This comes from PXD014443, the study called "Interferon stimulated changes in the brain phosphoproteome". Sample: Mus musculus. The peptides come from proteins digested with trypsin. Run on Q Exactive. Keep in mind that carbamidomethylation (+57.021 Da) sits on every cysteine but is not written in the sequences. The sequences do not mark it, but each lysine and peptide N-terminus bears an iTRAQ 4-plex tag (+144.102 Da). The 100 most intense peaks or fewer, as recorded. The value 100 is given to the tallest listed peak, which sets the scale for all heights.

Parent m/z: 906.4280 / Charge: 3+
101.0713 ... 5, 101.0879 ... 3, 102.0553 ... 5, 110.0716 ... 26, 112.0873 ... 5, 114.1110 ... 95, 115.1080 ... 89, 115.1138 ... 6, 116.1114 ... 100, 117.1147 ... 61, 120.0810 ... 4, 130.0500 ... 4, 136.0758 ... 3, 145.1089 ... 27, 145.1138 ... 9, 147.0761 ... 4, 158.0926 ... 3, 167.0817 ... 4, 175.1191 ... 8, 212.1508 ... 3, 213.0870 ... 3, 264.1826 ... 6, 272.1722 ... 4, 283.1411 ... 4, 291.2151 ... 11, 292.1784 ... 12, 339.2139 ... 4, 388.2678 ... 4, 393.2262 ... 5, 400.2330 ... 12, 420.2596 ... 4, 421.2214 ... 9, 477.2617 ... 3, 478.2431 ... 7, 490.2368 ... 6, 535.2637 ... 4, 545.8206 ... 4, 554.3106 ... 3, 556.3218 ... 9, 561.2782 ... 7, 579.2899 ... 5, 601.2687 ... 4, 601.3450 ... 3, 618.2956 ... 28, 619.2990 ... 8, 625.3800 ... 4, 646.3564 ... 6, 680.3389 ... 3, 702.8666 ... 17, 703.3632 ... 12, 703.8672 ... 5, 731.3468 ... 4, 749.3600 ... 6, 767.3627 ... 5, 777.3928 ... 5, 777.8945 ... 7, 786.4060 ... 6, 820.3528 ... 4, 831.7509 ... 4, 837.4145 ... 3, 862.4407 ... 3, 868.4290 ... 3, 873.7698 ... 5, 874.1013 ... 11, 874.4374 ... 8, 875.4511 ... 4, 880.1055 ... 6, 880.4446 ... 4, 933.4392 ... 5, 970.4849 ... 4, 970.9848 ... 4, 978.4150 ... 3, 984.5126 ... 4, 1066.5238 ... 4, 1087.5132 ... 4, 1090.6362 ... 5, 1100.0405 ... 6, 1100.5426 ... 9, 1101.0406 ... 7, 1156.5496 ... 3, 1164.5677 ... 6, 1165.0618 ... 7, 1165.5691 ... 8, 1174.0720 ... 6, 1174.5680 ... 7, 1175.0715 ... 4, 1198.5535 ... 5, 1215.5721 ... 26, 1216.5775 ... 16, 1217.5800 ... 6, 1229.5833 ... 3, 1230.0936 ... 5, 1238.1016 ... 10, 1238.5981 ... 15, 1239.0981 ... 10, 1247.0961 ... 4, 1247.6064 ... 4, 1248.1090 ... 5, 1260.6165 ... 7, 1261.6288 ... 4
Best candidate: FEGTTSLGEVRT[+79.9663]PGQLSDNNSRQ - 99%
Modifications: phosphorylation on T12
Mass error: +1.7 ppm
Explained intensity: 71%
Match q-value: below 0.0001
Species: Mus musculus
Residues whose order the peaks leave open: L7-E9, V10-T12, P13-Q15, S17-D18, N19-R22
Ions assigned: reporter = 116.1114 | reporter = 114.1110 | reporter = 115.1080 | reporter = 117.1147 | y5 = 618.2956 | intact tag = 145.1089 | y11 = 1215.5721 | b12-H3PO4++ = 702.8666 | y11 13C = 1216.5775 | b12-H3PO4++ 13C = 703.3632 | b1 = 292.1784 | parent-H3PO4+++ 13C = 874.1013 | y21-H3PO4++ 13C = 1100.5426 | b2 = 421.2214 | parent-H3PO4+++ 13C2 = 874.4374 | y5 13C = 619.2990 | y22-H3PO4++ 13C2 = 1165.5691 | b4-H2O = 561.2782 | b3 = 478.2431 | y22-H3PO4++ 13C = 1165.0618 | y14-H3PO4++ 13C = 777.8945 | y21-H3PO4++ 13C2 = 1101.0406 | y21-H3PO4++ = 1100.0405 | y22-H3PO4++ = 1164.5677 | a1 = 264.1826 | b6-H2O = 749.3600 | y11 13C2 = 1217.5800 | reporter = 115.1138 | Imm-R-NH3 = 112.0873 | a2 = 393.2262 | y11-NH3 = 1198.5535 | y14-H3PO4++ = 777.3928 | parent-H3PO4+++ = 873.7698 | Imm-E = 102.0553 | b6 = 767.3627 | y8 = 933.4392 | b4 = 579.2899 | b12-H3PO4++ 13C2 = 703.8672 | Imm-Q = 101.0713 | b9 = 1066.5238 | y18-H3PO4++ = 970.4849 | y1 = 147.0761 | y5-NH3 = 601.2687 | Imm-F = 120.0810 | y18-H3PO4++ 13C = 970.9848 | y7 = 820.3528 | PGQ internal = 283.1411 | y1-NH3 = 130.0500 | b5 = 680.3389 | b7-H2O = 862.4407